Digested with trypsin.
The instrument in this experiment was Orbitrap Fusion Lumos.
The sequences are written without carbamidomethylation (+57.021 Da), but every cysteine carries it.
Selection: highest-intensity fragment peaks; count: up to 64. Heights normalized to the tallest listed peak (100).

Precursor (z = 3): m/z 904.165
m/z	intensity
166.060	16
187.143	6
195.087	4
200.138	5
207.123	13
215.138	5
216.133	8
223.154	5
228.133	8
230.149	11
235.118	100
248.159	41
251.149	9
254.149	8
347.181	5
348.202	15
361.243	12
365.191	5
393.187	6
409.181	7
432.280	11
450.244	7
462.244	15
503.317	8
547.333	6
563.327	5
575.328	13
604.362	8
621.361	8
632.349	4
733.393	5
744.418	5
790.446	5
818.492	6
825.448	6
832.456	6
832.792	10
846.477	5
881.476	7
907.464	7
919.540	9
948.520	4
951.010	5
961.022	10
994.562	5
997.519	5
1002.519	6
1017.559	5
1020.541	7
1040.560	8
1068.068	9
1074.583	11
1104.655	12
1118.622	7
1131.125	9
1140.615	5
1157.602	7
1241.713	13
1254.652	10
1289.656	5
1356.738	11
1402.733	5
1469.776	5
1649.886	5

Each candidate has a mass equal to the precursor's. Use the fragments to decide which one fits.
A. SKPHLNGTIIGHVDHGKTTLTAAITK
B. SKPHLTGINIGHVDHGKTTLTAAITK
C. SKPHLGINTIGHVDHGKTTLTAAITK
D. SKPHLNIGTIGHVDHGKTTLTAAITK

SKPHLNIGTIGHVDHGKTTLTAAITK, listed as D.

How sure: secure
Assignments:
- y(2), 248.159
- y(3), 361.243
- y(4), 432.280
- y(5), 503.317
- y(6), 604.362
- y(8), 818.492
- y(9), 919.540
- y(11), 1104.655
- y(12), 1241.713
- y(12)++, 621.361
- y(13), 1356.738
- y(16), 1649.886
- y(16)++, 825.448
- y(19)++, 961.022
- y(20)++, 1017.559
- y(21)++, 1074.583
- y(22)++, 1131.125
- y(24)+++, 832.456
- b(2), 216.133
- b(4), 450.244
- b(5), 563.327
- b(7), 790.446
- b(9), 948.520
- b(11), 1118.622
- b(14), 1469.776
- b(19)++, 997.519
- y(2)-H2O, 230.149
- int. PHL, 348.202
- int. HLN, 365.191
- int. GHVD, 409.181
- int. PHLN, 462.244
- int. PHLNI, 575.328
- int. PHLNIG, 632.349
- y(24)+++ iso1, 832.792